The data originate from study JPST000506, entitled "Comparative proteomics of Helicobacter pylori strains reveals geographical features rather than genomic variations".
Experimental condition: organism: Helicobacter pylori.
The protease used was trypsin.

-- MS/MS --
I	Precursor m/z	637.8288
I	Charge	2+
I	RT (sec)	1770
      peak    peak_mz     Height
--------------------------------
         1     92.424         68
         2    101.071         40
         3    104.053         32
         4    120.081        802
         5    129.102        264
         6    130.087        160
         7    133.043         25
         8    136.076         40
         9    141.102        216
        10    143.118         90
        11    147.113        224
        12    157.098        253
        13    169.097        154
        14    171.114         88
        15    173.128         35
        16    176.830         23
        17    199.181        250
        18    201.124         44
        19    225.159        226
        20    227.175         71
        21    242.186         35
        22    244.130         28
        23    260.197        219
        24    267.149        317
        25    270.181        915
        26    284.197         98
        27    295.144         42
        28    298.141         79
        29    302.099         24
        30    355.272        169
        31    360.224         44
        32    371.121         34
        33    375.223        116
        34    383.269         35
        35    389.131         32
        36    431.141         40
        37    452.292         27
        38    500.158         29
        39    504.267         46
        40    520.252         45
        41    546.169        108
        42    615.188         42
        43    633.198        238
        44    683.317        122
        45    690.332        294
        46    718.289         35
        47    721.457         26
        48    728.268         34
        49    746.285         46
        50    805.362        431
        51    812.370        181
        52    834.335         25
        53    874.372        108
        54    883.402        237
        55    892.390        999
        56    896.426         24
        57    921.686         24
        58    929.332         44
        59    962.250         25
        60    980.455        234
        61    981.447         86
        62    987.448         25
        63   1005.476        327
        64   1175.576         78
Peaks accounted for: y1 +K (147.113) | y2 +I (260.197) | y3 +D (375.223) | y4 +E (504.267) | y6 +GE (690.332) | y7 +N[+0.9840] (805.362) | y8 +S (892.390) | y9 +L (1005.476) | y11 +GL (1175.576) | b2 +VG (157.098) | b3 +L (270.181) | b4 +L (383.269) | y1-NH3 (130.087) | y8-H2O (874.372) | b5-H2O (452.292) | b9-NH3 (883.402) | a2 (129.102) | a3 (242.186) | a4 (355.272) | internal-GL-CO (143.118) | internal-GL (171.114) | internal-LS-CO (173.128) | internal-LL-CO (199.181) | internal-LS (201.124) | internal-LL (227.175) | internal-GLL (284.197) | internal-N[+0.9840]GE (302.099) | internal-SN[+0.9840]GE (389.131) | internal-N[+0.9840]GEE (431.141)
Shortlist:
1) VGLLSN[+0.9840]GEEDIK (prob. 99%)
PTMs: deamidation on N6
Elemental formula: C54H91N13O22
Calculated monoisotopic mass: 1273.6402 Da
Mass error: +2.3 ppm
Share of listed intensity explained: 62%
Bond coverage: 10 of 11
Taxon: Helicobacter pylori
Precursor neutral mass: 1273.643 Da
Order not shown by the fragments: G7-E8